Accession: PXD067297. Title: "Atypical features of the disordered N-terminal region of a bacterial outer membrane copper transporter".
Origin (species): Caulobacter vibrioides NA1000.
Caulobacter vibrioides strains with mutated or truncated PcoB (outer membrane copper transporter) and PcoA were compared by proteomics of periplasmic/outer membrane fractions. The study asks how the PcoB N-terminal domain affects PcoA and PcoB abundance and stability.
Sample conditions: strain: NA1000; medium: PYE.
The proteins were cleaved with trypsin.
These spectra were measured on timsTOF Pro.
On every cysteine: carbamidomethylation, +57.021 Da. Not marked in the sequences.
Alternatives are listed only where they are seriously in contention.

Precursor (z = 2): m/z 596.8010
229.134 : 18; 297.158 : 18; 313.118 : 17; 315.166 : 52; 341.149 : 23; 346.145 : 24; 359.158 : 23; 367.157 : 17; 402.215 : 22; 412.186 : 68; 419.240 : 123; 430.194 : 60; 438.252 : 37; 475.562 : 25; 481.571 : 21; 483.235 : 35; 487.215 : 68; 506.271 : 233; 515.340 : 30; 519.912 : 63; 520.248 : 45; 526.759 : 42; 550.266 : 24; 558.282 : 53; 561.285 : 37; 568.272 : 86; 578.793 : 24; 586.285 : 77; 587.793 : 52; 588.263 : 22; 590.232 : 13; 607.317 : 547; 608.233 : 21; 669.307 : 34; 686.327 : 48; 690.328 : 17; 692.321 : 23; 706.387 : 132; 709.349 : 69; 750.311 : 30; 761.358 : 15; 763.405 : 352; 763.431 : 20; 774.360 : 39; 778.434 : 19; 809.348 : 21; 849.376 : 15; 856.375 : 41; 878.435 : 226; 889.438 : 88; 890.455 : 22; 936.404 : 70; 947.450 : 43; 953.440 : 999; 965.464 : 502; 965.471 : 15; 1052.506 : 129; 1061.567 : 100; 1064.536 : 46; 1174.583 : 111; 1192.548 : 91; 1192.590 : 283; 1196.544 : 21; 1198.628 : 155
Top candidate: AGVSDGVTSPFR
Certainty: 99%
Modifications: none | Chemical formula: C51H81N15O18 | Error: -0.8 ppm | Intensity explained: 46% | Bond coverage: 9 of 11 | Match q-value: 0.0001 | Protein: Porin (CCNA_02982, A0A0H3CBY4) | Precursor neutral mass: 1191.587 Da
Peaks accounted for: 419.240 y3 +PFR, 506.271 y4 +S, 607.317 y5 +T, 706.387 y6 +V, 763.405 y7 +G, 878.435 y8 +D, 965.471 y9 +S, 483.235 y9(2+), 1064.536 y10 +V, 561.285 y11(2+) +G, 315.166 b4, 430.194 b5 +D, 487.215 b6 +G, 586.285 b7 +V, 774.360 b9 +TS, 402.215 y3-NH3, 947.450 y9-H2O, 297.158 b4-H2O, 412.186 b5-H2O, 568.272 b7-H2O, 587.793 parent-H2O(2+), 1192.590 parent, 359.158 int(GVSD)
Probably co-isolated: AAVPM(ox)TFDAAGK, 2+, precursor 597.79. Ions: 709.349 y7, 849.376 b8, 953.440 y9, 1052.506 y10